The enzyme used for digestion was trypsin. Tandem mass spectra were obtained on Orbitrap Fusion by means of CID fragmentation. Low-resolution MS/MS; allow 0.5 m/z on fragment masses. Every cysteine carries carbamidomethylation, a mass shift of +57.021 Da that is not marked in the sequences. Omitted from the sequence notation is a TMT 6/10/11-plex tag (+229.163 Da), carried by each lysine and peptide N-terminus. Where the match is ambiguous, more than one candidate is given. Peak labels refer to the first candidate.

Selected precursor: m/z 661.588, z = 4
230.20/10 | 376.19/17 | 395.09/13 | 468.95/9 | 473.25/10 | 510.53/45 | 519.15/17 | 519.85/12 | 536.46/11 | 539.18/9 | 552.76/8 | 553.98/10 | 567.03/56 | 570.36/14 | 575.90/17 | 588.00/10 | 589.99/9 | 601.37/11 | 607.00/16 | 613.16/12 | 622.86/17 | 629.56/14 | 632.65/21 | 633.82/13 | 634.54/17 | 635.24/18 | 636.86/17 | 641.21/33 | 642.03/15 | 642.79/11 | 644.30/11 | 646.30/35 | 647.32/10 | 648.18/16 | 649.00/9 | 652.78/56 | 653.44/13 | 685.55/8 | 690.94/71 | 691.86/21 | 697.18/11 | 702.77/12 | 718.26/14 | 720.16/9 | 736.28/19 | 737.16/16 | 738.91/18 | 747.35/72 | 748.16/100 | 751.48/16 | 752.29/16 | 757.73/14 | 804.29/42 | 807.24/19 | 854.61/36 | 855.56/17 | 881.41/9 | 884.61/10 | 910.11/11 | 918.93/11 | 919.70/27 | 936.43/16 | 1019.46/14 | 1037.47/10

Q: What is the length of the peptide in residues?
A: Length: 20 residues.

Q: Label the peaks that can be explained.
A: 690.94: y11++, 747.35: y12++, 804.29: y13++, 854.61: y14++, 918.93: y15++, 635.24: b3, 736.28: b4, 807.24: b5, 936.43: b6, 1037.47: b7, 718.26: b4-H2O, 1019.46: b7-H2O

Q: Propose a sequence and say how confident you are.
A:
* EFETAETLLNSEVHM[+15.9949]LLEHR (confidence 99%)